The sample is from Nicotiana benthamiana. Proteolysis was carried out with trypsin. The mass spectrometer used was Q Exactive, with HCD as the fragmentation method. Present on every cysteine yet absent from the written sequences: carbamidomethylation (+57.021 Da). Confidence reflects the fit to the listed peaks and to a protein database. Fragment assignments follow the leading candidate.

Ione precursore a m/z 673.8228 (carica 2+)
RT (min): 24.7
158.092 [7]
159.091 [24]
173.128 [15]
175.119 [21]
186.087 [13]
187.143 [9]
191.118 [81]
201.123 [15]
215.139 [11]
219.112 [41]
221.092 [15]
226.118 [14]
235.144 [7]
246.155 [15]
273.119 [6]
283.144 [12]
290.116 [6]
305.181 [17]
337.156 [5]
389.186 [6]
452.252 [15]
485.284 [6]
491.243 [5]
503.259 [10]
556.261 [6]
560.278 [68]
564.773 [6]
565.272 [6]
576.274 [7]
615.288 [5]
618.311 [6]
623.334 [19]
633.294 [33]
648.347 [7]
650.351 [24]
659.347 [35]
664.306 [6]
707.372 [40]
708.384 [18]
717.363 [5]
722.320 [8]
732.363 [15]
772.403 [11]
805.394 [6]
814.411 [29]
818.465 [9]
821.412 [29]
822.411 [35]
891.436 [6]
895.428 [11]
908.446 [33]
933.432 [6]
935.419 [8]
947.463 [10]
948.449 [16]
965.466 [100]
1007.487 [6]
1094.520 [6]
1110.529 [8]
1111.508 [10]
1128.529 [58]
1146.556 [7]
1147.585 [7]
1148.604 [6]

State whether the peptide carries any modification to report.
No modification to report.

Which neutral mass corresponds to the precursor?
Applying (m/z − 1.00728) × 2 yields 1345.631 Da.

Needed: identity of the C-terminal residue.
Lysine (K).

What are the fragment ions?
y10 at 965.466 | a2 at 191.118 | y11 at 1128.529 | b2 at 219.112 | y7 at 707.372 | y9 at 908.446 | y8 at 821.412 | y6 at 650.351 | y3 at 305.181 | y10-NH3 at 948.449 | int YG at 221.092 | y4 at 452.252 | y10-H2O at 947.463 | y11-NH3 at 1111.508 | y11-H2O at 1110.529 | y11++ isotope at 565.272 | y11++ at 564.773 | y11-NH3++ at 556.261

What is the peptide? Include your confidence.
#1 AFYGSNGPTFGTK	99%

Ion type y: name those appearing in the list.
y3, y4, y6, y7, y8, y9, y10 and y11.

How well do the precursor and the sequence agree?
m/z (calc) = 673.8224; error = +0.6 ppm.